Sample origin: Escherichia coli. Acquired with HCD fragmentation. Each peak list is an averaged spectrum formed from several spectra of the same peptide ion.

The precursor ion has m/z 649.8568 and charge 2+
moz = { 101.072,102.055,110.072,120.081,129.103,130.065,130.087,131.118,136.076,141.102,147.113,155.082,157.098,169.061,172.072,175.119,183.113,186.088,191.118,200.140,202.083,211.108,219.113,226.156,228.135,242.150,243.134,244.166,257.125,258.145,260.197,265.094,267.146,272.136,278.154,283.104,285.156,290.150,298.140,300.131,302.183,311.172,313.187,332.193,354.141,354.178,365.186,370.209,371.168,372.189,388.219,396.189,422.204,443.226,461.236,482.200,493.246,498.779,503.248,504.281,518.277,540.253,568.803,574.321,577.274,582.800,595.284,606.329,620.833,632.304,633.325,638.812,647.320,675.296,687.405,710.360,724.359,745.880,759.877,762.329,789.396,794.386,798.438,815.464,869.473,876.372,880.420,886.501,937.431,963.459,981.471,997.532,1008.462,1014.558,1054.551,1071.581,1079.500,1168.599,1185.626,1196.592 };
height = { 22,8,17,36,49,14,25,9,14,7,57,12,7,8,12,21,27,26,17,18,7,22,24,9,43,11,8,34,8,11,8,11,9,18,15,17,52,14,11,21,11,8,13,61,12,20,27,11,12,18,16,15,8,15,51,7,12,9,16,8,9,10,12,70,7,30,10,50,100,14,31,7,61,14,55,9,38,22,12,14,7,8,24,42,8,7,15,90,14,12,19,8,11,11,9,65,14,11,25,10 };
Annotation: 147.113 is y(1)+; 332.193 is y(3)+; 461.236 is y(4)+; 574.321 is y(5)+; 687.405 is y(6)+; 815.464 is y(7)+; 886.501 is y(8)+; 1014.558 is y(9)+; 1071.581 is y(10)+; 1185.626 is y(11)+; 228.135 is b(2)+; 285.156 is b(3)+; 129.103 is y(1)-H2O+; 130.087 is y(1)-NH3+; 258.145 is y(2)-NH3+; 443.226 is y(4)-H2O+; 798.438 is y(7)-NH3+; 869.473 is y(8)-NH3+; 997.532 is y(9)-NH3+; 498.779 is y(9)-H2O++; 1054.551 is y(10)-NH3+; 1168.599 is y(11)-NH3+; 211.108 is b(2)-NH3+; 267.146 is b(3)-H2O+; 396.189 is b(4)-NH3+; 595.284 is b(6)-NH3+; 200.140 is a(2)+; 257.125 is int. GQA; 300.131 is int. NGQ; 313.187 is int. AQI; 371.168 is int. NGQA; 101.072 is imm. Q; 102.055 is imm. E
Candidate: INGQAQILEGQK - very strong, 99%
Molecular formula: C55H95N17O19 | Theoretical neutral mass: 1297.6990 Da | Bond coverage: 10 of 11 | Protein: Cellulose synthase catalytic subunit [UDP-forming] (bcsA, P37653) | Taxon: Escherichia coli